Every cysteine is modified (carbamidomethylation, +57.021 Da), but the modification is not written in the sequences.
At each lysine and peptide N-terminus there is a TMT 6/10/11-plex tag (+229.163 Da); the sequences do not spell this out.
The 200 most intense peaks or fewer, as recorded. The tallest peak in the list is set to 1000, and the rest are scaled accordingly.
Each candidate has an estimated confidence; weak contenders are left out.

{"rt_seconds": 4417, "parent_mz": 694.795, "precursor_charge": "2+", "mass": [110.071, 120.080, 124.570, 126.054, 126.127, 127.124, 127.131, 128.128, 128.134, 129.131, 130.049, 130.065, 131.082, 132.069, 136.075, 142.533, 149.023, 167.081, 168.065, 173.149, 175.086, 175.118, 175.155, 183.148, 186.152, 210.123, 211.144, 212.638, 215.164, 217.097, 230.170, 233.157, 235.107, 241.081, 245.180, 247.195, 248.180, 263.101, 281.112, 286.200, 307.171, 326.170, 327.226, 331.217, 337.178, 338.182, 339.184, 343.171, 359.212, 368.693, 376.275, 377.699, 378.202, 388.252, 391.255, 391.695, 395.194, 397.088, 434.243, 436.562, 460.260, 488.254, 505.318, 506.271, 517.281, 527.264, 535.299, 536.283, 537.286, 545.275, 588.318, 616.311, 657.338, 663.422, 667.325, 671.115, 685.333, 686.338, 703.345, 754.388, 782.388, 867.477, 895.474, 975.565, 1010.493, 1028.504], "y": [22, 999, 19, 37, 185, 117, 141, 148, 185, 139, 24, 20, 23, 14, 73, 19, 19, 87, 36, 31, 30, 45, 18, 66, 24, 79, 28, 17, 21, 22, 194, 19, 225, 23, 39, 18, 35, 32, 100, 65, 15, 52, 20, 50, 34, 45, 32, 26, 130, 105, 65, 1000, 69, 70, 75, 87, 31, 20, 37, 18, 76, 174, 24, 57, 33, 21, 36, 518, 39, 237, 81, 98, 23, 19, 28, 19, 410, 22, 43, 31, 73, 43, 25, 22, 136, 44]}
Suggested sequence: EEGAS[+79.9663]PLDFD
Certainty: 0.99
Next best: none close
Modified residues: phosphorylation on S5; Elemental formula: C54[13C]4H87N11[15N]O25P; Calculated mass: 1387.5747 Da; Backbone bonds with an ion: 5 of 9; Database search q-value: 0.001; Source protein: Vesicle-fusing ATPase (NSF, P46459); Protein's organism: Homo sapiens; Measured neutral mass: 1387.575 Da
Matched peaks:
120.080,Imm-F
126.127,reporter
127.124,reporter
127.131,reporter
128.128,reporter
128.134,reporter
129.131,reporter
230.170,cleaved tag
263.101,y2-18
281.112,y2
326.170,int PLD
331.217,a1
359.212,b1
460.260,a2
488.254,b2
517.281,a3
527.264,b3-18
545.275,b3
588.318,a4
616.311,b4
685.333,b5-98
686.338,b5-98 13C
782.388,b6-98
895.474,b7-98
1010.493,b8-98

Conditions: Derived from Homo sapiens. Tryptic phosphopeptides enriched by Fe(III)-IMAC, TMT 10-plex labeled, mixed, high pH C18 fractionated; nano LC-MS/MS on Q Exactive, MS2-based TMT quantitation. Recorded for this sample: material: biliary tract cancer cells; strain: KKU-100; time: 15 min; extract: Fe(III)-IMAC phosphopeptide enrichment. The peptides come from proteins digested with trypsin. Instrument of acquisition: Q Exactive.